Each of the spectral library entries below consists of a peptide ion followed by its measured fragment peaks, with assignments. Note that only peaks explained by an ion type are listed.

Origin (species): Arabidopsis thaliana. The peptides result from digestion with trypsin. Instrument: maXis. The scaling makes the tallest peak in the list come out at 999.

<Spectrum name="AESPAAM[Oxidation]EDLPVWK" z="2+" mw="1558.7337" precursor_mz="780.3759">
<peaks>
<p x="288.121" i="116" ion="b3"/>
<p x="333.191" i="240" ion="y2"/>
<p x="527.247" i="79" ion="b6"/>
<p x="529.313" i="584" ion="y4"/>
<p x="604.821" i="71" ion="y11-CH4SO^2"/>
<p x="631.238" i="83" ion="int(PAAM[Oxidation]ED)"/>
<p x="636.817" i="999" ion="y11^2"/>
<p x="642.397" i="225" ion="y5"/>
<p x="648.336" i="102" ion="y12-CH4SO^2"/>
<p x="671.333" i="103" ion="y12-H2O^2"/>
<p x="680.336" i="483" ion="y12^2"/>
<p x="757.423" i="126" ion="y6"/>
<p x="886.473" i="75" ion="y7"/>
<p x="1016.483" i="256" ion="y8-NH3"/>
<p x="1033.504" i="211" ion="y8"/>
<p x="1104.539" i="195" ion="y9"/>
<p x="1272.627" i="155" ion="y11"/>
</peaks>
</Spectrum>
ID confidence: 0.99

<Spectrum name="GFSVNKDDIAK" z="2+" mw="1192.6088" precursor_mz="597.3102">
<peaks>
<p x="331.230" i="289" ion="y3"/>
<p x="451.750" i="405" ion="y8^2"/>
<p x="495.269" i="644" ion="y9^2"/>
<p x="561.295" i="318" ion="y5"/>
<p x="588.301" i="700" ion="precursor-H2O^2"/>
<p x="689.390" i="342" ion="y6"/>
<p x="786.401" i="409" ion="y7-NH3"/>
<p x="803.428" i="999" ion="y7"/>
<p x="863.386" i="668" ion="b8"/>
<p x="902.492" i="325" ion="y8"/>
<p x="989.532" i="479" ion="y9"/>
</peaks>
</Spectrum>
ID confidence: 0.99